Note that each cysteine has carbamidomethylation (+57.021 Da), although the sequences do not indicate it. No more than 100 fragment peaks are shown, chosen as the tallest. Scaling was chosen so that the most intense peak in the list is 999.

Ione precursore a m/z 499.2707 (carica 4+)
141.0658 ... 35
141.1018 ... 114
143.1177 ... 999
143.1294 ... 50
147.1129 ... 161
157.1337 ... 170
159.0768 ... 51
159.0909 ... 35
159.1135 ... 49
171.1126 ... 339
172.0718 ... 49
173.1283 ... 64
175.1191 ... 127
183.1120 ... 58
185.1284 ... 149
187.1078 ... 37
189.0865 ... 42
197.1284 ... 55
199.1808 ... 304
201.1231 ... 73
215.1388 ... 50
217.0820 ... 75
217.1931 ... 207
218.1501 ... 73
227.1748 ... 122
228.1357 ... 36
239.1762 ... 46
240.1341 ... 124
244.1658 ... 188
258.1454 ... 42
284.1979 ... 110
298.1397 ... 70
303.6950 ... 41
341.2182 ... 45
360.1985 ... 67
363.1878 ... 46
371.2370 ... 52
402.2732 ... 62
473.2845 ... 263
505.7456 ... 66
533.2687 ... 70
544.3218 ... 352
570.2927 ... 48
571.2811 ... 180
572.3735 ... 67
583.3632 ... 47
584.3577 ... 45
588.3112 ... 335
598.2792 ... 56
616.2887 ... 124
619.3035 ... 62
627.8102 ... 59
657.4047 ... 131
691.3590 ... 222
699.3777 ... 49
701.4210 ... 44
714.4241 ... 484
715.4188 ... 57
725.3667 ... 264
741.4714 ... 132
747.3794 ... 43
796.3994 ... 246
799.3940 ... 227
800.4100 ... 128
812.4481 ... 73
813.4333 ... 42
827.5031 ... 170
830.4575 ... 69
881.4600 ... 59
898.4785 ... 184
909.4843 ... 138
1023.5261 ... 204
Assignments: {"a2": 143.1177, "internal LA-CO": 157.1337, "b2": 171.1126, "internal LS-CO": 173.1283, "y1": 175.1191, "internal LS-H2O": 183.1120, "internal LA": 185.1284, "internal SE-CO": 189.0865, "internal II-CO": 199.1808, "internal LS": 201.1231, "internal SE": 217.0820, "internal II": 227.1748, "internal NL": 228.1357, "internal EK-H2O": 240.1341, "internal EK": 258.1454, "b3": 284.1979, "y3": 360.1985, "y6²⁺": 363.1878, "y4": 473.2845, "y14³⁺": 533.2687, "y5-H2O": 570.2927, "y5-NH3": 571.2811, "y5": 588.3112, "y12²⁺": 691.3590, "y6": 725.3667, "y13-NH3²⁺": 747.3794, "y7": 796.3994, "y14²⁺": 799.3940, "y8": 909.4843, "y9": 1023.5261}
Peptide call: GIILSETEKNLAHDIANR (99%)
Mods: none; Formula: C85H144N26O29; Calculated monoisotopic mass: 1993.0593 Da; Explained intensity: 57%; Bonds covered: 12 of 17; Source protein: Ribonuclease Y (rny, Q8DVK7); Protein's organism: Streptococcus mutans; Observed mass: 1993.054 Da

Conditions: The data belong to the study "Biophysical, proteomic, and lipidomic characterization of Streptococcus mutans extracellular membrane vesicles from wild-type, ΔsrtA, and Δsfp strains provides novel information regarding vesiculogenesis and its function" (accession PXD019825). Sample from Streptococcus mutans serotype C. Sample conditions: material: cytoplasmic membrane; medium: Terleckyj defined medium; genotype: srtA deletion. Enzyme: trypsin. The spectra were recorded on Q Exactive HF.